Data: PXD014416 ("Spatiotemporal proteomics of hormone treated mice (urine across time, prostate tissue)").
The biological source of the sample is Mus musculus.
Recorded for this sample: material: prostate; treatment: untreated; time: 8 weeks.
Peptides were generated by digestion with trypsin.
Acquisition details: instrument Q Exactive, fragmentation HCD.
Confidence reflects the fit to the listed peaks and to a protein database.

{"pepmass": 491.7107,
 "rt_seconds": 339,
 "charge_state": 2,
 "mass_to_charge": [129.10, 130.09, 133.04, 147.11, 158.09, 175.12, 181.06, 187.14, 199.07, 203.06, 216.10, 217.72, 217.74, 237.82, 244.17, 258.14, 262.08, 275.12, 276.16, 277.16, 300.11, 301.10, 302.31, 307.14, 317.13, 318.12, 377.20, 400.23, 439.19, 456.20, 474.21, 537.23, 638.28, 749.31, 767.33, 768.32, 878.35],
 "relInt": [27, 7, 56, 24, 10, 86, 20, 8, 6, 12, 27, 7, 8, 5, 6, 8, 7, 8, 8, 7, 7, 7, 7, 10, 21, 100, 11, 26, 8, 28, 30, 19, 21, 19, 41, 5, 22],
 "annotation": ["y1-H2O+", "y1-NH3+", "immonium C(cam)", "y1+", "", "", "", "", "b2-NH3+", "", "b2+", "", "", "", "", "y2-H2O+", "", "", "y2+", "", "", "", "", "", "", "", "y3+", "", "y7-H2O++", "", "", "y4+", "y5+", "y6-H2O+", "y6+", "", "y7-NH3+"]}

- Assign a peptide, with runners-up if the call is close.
  SQETC(cam)TEK
Conf.: 0.99

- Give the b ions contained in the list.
  b2.

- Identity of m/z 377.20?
  That peak, m/z 377.20, is y3+: the last 3 residues (TEK), charge 1+.

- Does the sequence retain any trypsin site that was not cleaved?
  No site was missed.

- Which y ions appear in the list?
  y1, y2, y3, y4, y5 and y6.